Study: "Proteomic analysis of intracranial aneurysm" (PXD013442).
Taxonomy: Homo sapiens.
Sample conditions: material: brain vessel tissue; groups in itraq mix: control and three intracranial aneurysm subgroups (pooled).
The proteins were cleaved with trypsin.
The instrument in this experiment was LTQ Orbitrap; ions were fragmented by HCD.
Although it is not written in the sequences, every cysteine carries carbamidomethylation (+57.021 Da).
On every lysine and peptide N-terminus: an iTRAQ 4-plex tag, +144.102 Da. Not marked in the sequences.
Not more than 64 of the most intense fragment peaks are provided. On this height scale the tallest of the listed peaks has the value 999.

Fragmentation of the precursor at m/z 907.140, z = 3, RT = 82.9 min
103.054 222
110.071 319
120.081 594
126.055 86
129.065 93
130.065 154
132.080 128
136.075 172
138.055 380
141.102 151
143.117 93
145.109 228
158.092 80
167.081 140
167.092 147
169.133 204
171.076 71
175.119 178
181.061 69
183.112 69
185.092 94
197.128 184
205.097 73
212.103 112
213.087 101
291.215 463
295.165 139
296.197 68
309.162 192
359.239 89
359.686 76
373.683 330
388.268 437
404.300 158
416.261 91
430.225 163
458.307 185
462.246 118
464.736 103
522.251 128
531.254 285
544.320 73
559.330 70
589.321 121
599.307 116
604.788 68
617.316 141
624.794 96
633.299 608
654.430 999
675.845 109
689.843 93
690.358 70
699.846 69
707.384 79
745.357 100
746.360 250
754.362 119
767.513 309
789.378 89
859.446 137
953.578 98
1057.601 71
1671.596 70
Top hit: TFSHELSDFGLESTAGEIPVVAIR
Reliability: confident
Mods: only the fixed ones | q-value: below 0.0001 | Organism: Homo sapiens | Residues the ladder does not order: T1-H4, S7-D8, S13-A15, G16-E17, P19-V20, A22-I23
Marked peaks:
* 110.071 = H immonium
* 120.081 = F immonium
* 129.065 = int. AG
* 145.109 = intact tag
* 158.092 = y1-NH3
* 169.133 = int. PV-CO
* 175.119 = y1
* 197.128 = int. PV
* 205.097 = int. FG
* 296.197 = int. PVV
* 309.162 = b4++
* 359.239 = y3
* 373.683 = b5++
* 430.225 = b6++
* 458.307 = y4
* 462.246 = b3-H2O
* 464.736 = b7-H2O++
* 522.251 = b8-H2O++
* 531.254 = b8++
* 589.321 = a4
* 599.307 = b4-H2O
* 604.788 = b9++
* 617.316 = b4
* 633.299 = b10++
* 654.430 = y6
* 689.843 = b11++
* 745.357 = b12-H2O++
* 746.360 = b5
* 754.362 = b12++
* 767.513 = y7
* 859.446 = b6
* 953.578 = y9